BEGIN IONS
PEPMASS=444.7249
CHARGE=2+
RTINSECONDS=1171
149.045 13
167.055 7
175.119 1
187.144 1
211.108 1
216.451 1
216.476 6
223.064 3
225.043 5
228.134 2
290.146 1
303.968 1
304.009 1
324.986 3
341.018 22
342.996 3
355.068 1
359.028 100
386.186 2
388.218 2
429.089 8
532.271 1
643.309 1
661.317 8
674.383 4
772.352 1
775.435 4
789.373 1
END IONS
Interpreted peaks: y(1) at 175.119; y(2) at 290.146; y(4) at 532.271; y(5) at 661.317; y(6) at 789.373; b(2) at 228.134; y(5)-H2O at 643.309; y(6)-NH3 at 772.352; y(6)-H2O++ at 386.186; b(2)-NH3 at 211.108
Candidate peptides: {"VQELEDR": "80%"}
Observed mass: 887.435 Da

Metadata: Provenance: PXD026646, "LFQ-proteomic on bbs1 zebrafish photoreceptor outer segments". Sample from Danio rerio. Study of the role of Bbs1/BBSome in zebrafish photoreceptor outer segment protein composition. Outer segments were mechanically isolated and sucrose-gradient enriched from adult (5 month) zygotic bbs1 mutants and wild-type sibling controls (4 pooled samples each) and analysed by label-free quantitative proteomics. Conditions of this sample: material: photoreceptor outer segments (retina); genotype: bbs1 knockout; time: adult, 5 months; extract: sucrose gradient enriched outer segments. Proteins were digested with trypsin. Data were collected with HCD fragmentation on Q Exactive HF.